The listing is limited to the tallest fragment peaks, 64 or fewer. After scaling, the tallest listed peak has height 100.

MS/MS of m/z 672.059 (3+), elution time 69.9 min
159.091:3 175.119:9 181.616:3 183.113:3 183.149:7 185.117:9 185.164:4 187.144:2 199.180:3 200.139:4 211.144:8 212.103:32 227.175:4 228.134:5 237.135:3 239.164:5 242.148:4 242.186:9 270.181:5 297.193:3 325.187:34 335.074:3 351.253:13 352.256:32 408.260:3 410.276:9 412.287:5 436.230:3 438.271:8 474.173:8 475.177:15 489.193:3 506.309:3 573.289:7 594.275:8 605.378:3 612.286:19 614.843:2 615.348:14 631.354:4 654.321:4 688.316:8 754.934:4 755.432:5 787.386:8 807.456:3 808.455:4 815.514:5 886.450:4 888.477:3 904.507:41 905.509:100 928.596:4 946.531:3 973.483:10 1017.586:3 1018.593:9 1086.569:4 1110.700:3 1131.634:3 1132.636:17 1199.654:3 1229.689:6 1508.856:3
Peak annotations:
175.119  y1
436.230  y3
573.289  y4
688.316  y5
787.386  y6
886.450  y7
973.483  y8
1086.569  y9
1199.654  y10
1508.856  y13
754.934  y13 2+
270.181  b2
506.309  b4
815.514  b7
408.260  b7 2+
928.596  b8
1110.700  b10-H2O
242.186  a2
755.432  y13 2+ isotope
Suggested sequence: [+57.0215]-VIVHPLVLLSVVDHFNR
Confidence in the match: medium
Alternatives: none found

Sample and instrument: Biological source: Drosophila melanogaster. Sample details: material: ovary; genotype: transgenic Zucchini-TurboID; treatment: bait: Zucchini-TurboID; extract: streptavidin-enriched biotinylated peptides. Proteolysis was carried out with trypsin. Run on Orbitrap Eclipse, fragmented with HCD.